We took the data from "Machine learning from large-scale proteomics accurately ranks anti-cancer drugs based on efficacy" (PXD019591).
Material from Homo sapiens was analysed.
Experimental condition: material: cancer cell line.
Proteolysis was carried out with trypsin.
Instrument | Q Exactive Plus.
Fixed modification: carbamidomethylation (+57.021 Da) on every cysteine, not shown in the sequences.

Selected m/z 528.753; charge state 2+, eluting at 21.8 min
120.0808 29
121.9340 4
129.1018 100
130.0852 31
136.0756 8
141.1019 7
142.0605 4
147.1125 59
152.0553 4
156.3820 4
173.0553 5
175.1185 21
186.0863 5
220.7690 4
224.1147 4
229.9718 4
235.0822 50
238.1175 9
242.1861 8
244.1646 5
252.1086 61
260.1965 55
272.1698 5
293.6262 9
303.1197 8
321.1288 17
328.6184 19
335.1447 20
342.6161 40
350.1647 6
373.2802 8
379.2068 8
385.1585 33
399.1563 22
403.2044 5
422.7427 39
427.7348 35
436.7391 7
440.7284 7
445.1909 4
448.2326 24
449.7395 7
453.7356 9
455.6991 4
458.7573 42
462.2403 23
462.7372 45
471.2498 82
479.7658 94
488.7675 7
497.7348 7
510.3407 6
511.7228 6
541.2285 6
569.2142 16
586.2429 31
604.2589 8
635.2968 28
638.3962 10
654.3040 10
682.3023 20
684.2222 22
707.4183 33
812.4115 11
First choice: NHS[Phospho]QHILK
Conf.: 99%
Modifications: phosphorylation on S3
Calculated monoisotopic mass: 1055.4913 Da
Explained intensity: 55%
Order not shown by the fragments: N1-H2
Peak identities:
147.1125: y1
260.1965: y2
373.2802: y3
510.3407: y4
638.3962: y5
403.2044: y6^2
252.1086: b2
684.2222: b5
342.6161: b5^2
399.1563: b6^2
455.6991: b7^2
129.1018: y1-H2O
130.0852: y1-NH3
242.1861: y2-H2O
707.4183: y6-H3PO4
422.7427: y7-H3PO4^2
235.0822: b2-NH3
321.1288: b3-H3PO4
586.2429: b5-H3PO4
293.6262: b5-H3PO4^2
350.1647: b6-H3PO4^2
812.4115: b7-H3PO4
224.1147: a2
479.7658: prec-H3PO4^2
379.2068: internal-QHI